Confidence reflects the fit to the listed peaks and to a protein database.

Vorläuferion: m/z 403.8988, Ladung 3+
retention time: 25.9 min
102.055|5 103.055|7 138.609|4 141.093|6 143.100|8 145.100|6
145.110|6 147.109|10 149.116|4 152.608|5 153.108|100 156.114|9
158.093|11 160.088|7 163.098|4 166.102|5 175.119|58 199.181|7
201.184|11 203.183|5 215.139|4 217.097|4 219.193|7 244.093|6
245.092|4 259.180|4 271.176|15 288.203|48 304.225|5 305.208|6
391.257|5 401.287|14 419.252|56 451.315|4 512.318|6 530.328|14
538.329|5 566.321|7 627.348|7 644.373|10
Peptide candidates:
1. [iTRAQ8plex]-NFNEILR (0.75)
2. [iTRAQ8plex]-NFNELLR (0.25)
I/L variants: identical fragment masses.
Neutral mass: 1208.675 Da
Peak annotations under the best match: imm E 102.055, y1-NH3+ 158.093, y1+ 175.119, internal-NE 244.093, y2-NH3+ 271.176, y2+ 288.203, a1+ 391.257, y3+ 401.287, b1+ 419.252, y4-H2O+ 512.318, y4+ 530.328, a2+ 538.329, b2+ 566.321, y5-NH3+ 627.348, y5+ 644.373

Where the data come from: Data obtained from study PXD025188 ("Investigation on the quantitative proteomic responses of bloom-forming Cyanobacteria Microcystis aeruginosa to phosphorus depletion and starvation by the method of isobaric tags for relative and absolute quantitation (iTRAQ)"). This sample is of Microcystis aeruginosa origin. Cells ground in liquid nitrogen, TCA/acetone precipitation, SDT lysis, FASP trypsin digestion, 8-plex iTRAQ labelling, pooled, SCX fractionation into 15 fractions, C18 nanoLC-MS/MS (60 min) on Q Exactive, positive mode, top-10 HCD. Experimental condition: strain: FACHB-905; material: cells; medium: BG-11 with varied phosphorus; time: 7 days; mixed conditions: phosphorus 5.4 mg/L (2 replicates), 0.054 mg/L (3 replicates), 0 mg/L (3 replicates); fraction: SCX fraction 6. Digestion was done with trypsin. Setup: Q Exactive HF, HCD.